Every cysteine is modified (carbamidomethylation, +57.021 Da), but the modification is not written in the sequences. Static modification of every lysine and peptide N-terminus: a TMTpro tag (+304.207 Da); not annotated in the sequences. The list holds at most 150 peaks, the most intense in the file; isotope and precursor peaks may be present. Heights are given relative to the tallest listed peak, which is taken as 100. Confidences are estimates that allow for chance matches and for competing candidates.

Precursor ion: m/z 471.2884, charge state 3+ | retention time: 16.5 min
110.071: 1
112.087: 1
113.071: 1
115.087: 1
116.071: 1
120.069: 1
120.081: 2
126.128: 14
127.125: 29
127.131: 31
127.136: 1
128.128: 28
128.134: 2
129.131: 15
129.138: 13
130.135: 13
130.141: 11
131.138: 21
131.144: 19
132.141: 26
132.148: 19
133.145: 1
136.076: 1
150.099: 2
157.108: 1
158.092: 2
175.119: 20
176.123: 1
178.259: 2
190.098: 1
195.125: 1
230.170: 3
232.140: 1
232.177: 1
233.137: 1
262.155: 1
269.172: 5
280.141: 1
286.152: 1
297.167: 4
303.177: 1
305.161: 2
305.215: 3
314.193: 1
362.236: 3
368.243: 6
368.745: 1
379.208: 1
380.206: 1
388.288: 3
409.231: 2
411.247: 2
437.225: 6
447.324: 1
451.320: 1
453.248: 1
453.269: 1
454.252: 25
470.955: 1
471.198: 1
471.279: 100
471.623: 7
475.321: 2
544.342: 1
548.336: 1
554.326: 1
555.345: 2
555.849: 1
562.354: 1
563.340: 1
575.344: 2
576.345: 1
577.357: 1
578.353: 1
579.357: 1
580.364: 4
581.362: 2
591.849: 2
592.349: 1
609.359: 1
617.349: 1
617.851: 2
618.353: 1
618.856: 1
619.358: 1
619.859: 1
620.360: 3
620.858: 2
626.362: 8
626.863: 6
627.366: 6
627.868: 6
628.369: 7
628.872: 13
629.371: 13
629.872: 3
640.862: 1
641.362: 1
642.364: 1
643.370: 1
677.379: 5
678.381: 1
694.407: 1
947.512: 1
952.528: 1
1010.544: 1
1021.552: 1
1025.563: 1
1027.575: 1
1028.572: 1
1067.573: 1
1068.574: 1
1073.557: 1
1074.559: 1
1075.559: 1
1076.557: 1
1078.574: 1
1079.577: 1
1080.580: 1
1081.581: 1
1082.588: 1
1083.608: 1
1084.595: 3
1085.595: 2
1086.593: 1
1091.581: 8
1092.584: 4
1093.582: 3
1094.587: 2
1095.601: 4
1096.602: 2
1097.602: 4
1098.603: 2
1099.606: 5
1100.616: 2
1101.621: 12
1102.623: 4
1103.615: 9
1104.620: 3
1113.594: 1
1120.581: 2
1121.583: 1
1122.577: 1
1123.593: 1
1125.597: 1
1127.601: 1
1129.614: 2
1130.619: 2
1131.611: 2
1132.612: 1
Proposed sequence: GLSDKQR - 99%
Modified residues: only the fixed ones
Elemental formula: C48[13C]14H108N14[15N]4O18
Theoretical neutral mass: 1410.8440 Da
Precursor error: -0.5 ppm
Explained intensity: 44%
Backbone bonds with an ion: 6 of 6
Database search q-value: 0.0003
From protein: ADP-ribose glycohydrolase MACROD1 (Macrod1, Q922B1)
Position in protein: 102-108
Organism: Mus musculus
Annotated peaks: 112.087 is immonium R-NH3; 126.128 is reporter ion; 127.125 is reporter ion; 127.131 is reporter ion; 127.136 is reporter ion; 128.128 is reporter ion; 128.134 is reporter ion; 129.131 is reporter ion; 129.138 is reporter ion; 130.135 is reporter ion; 130.141 is reporter ion; 131.138 is reporter ion; 131.144 is reporter ion; 132.141 is reporter ion; 132.148 is reporter ion; 133.145 is reporter ion; 157.108 is y1-H2O+; 158.092 is y1-NH3+; 175.119 is y1+; 176.123 is y1+ isotope; 286.152 is y2-NH3+; 303.177 is y2+; 305.215 is cleaved tag; 362.236 is b1+; 368.243 is y3++; 368.745 is y3++ isotope; 447.324 is a2+; 475.321 is b2+; 544.342 is b3-H2O+; 555.345 is b5++; 555.849 is b5++ isotope; 562.354 is b3+; 677.379 is b4+; 678.381 is b4+ isotope

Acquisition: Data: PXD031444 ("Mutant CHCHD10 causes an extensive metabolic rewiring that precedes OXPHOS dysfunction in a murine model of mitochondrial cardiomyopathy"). Organism: Mus musculus. Sample conditions: material: heart. The peptides come from proteins digested with trypsin. The fragmentation method was HCD, and the measurements were made on Orbitrap Fusion Lumos.